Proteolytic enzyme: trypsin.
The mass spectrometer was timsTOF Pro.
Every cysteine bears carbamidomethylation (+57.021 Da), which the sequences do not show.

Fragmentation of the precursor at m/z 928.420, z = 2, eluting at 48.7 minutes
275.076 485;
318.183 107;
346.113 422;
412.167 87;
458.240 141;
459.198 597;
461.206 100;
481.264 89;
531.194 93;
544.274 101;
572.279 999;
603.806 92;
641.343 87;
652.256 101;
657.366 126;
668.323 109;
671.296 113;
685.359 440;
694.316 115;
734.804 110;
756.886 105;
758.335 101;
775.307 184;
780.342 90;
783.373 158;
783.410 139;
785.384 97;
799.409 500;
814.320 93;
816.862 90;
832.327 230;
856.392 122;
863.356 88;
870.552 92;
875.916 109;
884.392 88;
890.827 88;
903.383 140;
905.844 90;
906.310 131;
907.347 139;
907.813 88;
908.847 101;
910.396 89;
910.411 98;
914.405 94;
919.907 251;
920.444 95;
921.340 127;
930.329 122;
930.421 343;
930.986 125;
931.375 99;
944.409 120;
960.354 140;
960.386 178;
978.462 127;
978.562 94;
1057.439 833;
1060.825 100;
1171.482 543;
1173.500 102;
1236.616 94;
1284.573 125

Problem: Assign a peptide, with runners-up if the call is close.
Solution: NCAILINPQGPFSQCH
Confidence in the match: 99%
Other possibilities: none in contention

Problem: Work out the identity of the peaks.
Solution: b5 572.279 | y9 1057.439 | b4 459.198 | y10 1171.482 | b7 799.409 | b2 275.076 | b6 685.359 | b3 346.113 | prec-17^2 919.907 | y7 832.327 | y6 775.307 | y8 960.386 | internal CAIL 458.240 | a6 657.366 | y11 1284.573 | b6-17 668.323 | y4 531.194 | y7-18 814.320

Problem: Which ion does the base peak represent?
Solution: The ion b5 gives the peak at m/z 572.279; it corresponds to the first 5 residues (NCAIL), charge 1+.

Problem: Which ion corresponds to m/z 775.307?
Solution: The m/z 775.307 peak is y6, meaning the last 6 residues (PFSQCH), charge 1+.

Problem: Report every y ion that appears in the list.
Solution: y4, y6, y7, y8, y9, y10 and y11.

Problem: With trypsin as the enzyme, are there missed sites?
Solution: Missed sites: 0.